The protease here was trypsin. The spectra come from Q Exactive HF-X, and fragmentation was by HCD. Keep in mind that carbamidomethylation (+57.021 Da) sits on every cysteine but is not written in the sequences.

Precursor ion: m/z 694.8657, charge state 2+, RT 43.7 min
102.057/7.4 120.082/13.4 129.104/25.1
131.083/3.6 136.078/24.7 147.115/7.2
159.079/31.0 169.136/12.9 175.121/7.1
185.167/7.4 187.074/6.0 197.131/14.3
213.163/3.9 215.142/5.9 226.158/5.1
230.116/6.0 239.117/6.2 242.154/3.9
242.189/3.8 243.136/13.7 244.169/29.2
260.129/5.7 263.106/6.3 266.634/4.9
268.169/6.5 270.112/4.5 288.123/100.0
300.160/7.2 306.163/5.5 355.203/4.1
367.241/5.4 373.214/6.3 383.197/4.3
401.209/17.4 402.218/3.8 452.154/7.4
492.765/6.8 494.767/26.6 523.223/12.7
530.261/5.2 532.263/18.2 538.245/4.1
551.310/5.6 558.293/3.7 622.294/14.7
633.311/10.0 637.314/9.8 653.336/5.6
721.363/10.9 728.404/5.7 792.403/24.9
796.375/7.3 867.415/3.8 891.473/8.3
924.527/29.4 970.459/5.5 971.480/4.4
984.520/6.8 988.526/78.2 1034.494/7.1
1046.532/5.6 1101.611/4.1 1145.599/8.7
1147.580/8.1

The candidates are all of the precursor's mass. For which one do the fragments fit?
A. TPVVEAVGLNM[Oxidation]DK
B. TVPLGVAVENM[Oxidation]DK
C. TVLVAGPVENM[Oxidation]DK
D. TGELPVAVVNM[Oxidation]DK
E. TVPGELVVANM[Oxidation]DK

Answer: D
b and y ions with a match: 3 for A, 2 for B, 2 for C, 13 for D and 4 for E.

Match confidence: 99%
Annotation: 102.057 [imm(E)], 129.104 [y1-H2O], 131.083 [a2], 147.115 [y1], 159.079 [b2], 169.136 [internal PV-CO], 187.074 [internal GE], 197.131 [internal PV], 215.142 [internal EL-CO], 243.136 [internal EL], 260.129 [a3], 268.169 [internal PVA], 270.112 [b3-H2O], 288.123 [b3], 300.160 [internal GEL], 367.241 [internal PVAV], 373.214 [a4], 383.197 [b4-H2O], 401.209 [b4], 494.767 [y9²⁺], 523.223 [y4], 551.310 [y10²⁺], 558.293 [y5-CH4SO], 622.294 [y5], 721.363 [y6], 728.404 [y7-CH4SO], 792.403 [y7], 891.473 [y8], 924.527 [y9-CH4SO], 988.526 [y9], 1101.611 [y10]